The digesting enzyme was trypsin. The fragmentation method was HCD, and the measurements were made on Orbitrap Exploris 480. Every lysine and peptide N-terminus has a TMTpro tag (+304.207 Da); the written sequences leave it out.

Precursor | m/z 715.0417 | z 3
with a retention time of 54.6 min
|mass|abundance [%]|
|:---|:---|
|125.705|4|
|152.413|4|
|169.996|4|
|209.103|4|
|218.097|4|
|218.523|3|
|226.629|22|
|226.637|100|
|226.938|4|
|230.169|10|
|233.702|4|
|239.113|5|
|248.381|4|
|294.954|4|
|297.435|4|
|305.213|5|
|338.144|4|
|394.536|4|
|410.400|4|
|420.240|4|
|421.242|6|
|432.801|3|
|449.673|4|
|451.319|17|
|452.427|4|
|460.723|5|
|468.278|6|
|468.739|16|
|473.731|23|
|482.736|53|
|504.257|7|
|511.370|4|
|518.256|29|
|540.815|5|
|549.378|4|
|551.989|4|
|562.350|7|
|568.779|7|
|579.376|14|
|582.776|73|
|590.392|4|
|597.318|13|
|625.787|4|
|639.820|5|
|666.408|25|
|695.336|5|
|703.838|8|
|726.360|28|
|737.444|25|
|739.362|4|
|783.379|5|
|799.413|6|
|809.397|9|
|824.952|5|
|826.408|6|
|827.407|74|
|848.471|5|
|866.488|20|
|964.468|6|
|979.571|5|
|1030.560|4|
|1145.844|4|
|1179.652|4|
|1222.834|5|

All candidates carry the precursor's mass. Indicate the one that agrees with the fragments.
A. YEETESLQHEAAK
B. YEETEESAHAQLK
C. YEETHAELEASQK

Candidate C. Matched b and y ions: 5 for A, 5 for B and 17 for C.

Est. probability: 0.99
Fragment matches: 451.319 is y1; 579.376 is y2; 666.408 is y3; 737.444 is y4; 866.488 is y5; 979.571 is y6; 1179.652 is y8; 468.278 is b1; 597.318 is b2; 726.360 is b3; 827.407 is b4; 964.468 is b5; 482.736 is b5^2; 518.256 is b6^2; 582.776 is b7^2; 703.838 is b9^2; 739.362 is b10^2; 562.350 is y2-17; 848.471 is y5-18; 809.397 is b4-18; 473.731 is b5-18^2; 799.413 is a4; 209.103 is int HA; 239.113 is int TH; 338.144 is int HAE; 305.213 is cleaved tag